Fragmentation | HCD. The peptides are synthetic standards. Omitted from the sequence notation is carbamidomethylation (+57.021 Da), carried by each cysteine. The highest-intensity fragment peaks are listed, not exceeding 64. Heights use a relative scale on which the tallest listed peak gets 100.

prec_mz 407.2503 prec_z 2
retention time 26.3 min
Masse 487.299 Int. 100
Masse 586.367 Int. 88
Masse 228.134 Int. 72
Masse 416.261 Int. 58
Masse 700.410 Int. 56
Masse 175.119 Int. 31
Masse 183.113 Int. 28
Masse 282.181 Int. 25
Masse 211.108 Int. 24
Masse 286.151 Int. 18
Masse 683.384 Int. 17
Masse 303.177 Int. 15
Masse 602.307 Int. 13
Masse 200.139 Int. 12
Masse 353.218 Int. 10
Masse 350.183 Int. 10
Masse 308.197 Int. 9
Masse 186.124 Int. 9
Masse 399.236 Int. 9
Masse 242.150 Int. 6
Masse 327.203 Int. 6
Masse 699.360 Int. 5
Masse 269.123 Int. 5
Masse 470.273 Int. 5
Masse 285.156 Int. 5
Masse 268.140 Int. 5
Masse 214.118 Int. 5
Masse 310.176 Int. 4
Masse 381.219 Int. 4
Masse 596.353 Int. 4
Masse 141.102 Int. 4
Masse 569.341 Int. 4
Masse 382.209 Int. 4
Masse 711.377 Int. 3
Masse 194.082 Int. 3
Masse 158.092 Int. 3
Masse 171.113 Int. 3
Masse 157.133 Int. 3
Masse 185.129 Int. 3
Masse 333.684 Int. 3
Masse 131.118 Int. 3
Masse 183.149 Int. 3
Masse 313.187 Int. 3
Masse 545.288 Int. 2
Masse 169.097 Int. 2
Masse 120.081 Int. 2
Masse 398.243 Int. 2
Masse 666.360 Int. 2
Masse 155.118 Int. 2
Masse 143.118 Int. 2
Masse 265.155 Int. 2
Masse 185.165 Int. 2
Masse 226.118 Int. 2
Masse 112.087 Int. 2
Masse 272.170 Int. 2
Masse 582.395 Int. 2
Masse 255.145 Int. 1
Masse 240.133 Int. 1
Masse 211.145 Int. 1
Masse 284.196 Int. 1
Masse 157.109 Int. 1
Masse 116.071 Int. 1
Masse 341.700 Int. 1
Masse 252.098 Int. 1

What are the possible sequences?
LNVALQR (99%)

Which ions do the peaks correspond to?
immonium R-NH3: 112.09
int VA-CO: 143.12
y1-H2O: 157.11
int AL-CO: 157.13
y1-NH3: 158.09
int VA: 171.11
y1: 175.12
int AL: 185.13
int NV-CO: 186.12
a2: 200.14
b2-NH3: 211.11
int NV: 214.12
b2: 228.13
int LQ: 242.15
int VAL: 284.20
int NVA: 285.16
y2-NH3: 286.15
y2: 303.18
b3-NH3: 310.18
int ALQ: 313.19
b3: 327.20
b4: 398.24
y3-NH3: 399.24
y3: 416.26
y4-NH3: 470.27
y4: 487.30
y5-NH3: 569.34
y5: 586.37
y6-NH3: 683.38
y6: 700.41

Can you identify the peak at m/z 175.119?
For m/z 175.119, the assignment is y1: the last residue (R), charge 1+.

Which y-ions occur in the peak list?
y1, y2, y3, y4, y5 and y6.

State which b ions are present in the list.
b2, b3 and b4.